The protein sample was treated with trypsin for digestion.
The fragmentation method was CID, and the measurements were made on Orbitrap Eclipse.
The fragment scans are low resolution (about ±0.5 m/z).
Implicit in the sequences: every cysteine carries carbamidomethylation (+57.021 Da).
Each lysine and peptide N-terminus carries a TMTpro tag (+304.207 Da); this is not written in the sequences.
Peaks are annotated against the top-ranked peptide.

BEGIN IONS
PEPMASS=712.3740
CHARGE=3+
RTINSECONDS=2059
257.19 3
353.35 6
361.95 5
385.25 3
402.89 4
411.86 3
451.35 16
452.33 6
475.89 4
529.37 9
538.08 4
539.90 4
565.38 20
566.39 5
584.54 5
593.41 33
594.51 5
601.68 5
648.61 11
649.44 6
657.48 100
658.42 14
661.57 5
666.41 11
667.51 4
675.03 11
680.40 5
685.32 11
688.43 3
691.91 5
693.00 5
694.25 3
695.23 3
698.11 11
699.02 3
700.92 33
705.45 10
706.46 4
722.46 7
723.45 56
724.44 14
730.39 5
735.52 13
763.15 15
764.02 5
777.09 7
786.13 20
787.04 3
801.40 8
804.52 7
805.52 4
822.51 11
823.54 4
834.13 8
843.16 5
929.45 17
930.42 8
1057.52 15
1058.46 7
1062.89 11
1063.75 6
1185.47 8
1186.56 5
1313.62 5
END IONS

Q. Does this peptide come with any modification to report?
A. Yes; oxidation on M1.

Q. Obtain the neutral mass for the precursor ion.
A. (m/z − 1.00728) × 3 = 2134.100 Da.

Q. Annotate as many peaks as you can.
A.
ion	m/z
y1	451.35
y2	565.38
y3	666.41
y4	723.45
y5	822.51
y5^2	411.86
y6^2	475.89
y7^2	539.90
b3	730.39
b4	801.40
b5	929.45
b6	1057.52
b6^2	529.37
b7	1185.47
b7^2	593.41
b8	1313.62
b8^2	657.48
b10^2	735.52
b11^2	786.13
y4-H2O	705.45
y5-H2O	804.52
b9-H2O^2	698.11
b12-H2O^2 or y12-NH3^2	834.13
y2 M+1	566.39
y3 M+1	667.51
y4 M+1	724.44
y5 M+1	823.54
b5 M+1	930.42
b6 M+1	1058.46
b7 M+1	1186.56

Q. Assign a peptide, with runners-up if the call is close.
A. M[+15.9949]YDAQQQQVGTNK, probability 99%